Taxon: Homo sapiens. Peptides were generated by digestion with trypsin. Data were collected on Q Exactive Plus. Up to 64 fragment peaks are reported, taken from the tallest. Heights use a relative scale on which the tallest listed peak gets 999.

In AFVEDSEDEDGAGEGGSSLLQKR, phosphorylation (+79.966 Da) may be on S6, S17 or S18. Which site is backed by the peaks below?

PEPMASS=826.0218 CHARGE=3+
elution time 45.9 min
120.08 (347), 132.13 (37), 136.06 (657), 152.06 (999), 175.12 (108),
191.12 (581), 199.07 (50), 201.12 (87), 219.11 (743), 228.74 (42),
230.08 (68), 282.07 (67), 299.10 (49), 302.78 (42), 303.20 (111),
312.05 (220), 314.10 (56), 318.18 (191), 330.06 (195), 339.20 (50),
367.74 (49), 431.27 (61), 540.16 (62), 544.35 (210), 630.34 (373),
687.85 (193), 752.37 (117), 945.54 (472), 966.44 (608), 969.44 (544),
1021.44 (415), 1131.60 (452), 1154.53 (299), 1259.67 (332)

S6 accounts for y13++ at 630.34, y9 at 945.54 and y11 at 1131.60, which S17 cannot do. S6 accounts for y13++ at 630.34, y9 at 945.54 and y11 at 1131.60, which S18 cannot do. The modified residue is S6: AFVEDS(+79.97)EDEDGAGEGGSSLLQKR.

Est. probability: 0.99
Fragment assignments:
175.12: y1
431.27: y3
544.35: y4
945.54: y9
1131.60: y11
1259.67: y13
630.34: y13++
687.85: y14++
752.37: y15++
219.11: b2
318.18: b3
966.44: y19-H3PO4++
191.12: a2
201.12: internal-SL
120.08: Imm-F